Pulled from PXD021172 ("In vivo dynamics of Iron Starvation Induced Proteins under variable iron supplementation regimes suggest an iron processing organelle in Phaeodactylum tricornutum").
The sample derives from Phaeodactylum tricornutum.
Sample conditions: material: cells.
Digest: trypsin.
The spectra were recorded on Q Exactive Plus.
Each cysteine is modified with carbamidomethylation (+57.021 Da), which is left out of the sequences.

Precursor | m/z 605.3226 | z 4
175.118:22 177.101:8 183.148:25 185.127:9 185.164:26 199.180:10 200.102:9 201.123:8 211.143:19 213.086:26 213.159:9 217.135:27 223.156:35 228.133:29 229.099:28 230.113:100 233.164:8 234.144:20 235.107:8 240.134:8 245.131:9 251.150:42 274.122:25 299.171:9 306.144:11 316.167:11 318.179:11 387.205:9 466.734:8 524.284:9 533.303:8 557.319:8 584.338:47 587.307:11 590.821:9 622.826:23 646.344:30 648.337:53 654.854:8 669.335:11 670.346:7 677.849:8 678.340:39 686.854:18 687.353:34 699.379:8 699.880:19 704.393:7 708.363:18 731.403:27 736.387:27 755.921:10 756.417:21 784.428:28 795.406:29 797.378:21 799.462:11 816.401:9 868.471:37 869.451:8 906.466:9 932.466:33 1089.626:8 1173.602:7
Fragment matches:
200.102,int. AAG
230.113,int. ATG
234.144,y2
274.122,b3
299.171,int. VQA
306.144,int. TGF
316.167,int. AML
318.179,int. GFI
387.205,b4
466.734,y8(2+)
584.338,y6-CH4SO
587.307,y11(2+)
622.826,y12(2+)
648.337,y6
654.854,y13-CH4SO(2+)
669.335,b8-H2O
677.849,y13-H2O(2+)
678.340,y13-NH3(2+)
686.854,y13(2+)
687.353,b8
704.393,y14-CH4SO(2+)
731.403,y7-CH4SO
736.387,y14(2+)
795.406,y7
816.401,b9-H2O
868.471,y8-CH4SO
932.466,y8
1173.602,y11
Assignment: AAMLAATGFIVQAAGIHFPGM[+15.9949]LSK (fairly high)
Chemical formula: C110H176N28O29S2; Calculated mass: 2417.2599 Da; Backbone bonds with an ion: 11 of 23; Protein: Uncharacterized protein (PTTT1_LOCUS52891, A0A8J9XAA0); Protein positions: 50-73; Order not shown by the fragments: A1-M3, A5-G8, F9-I10, A14-I16, P19-L22, S23-K24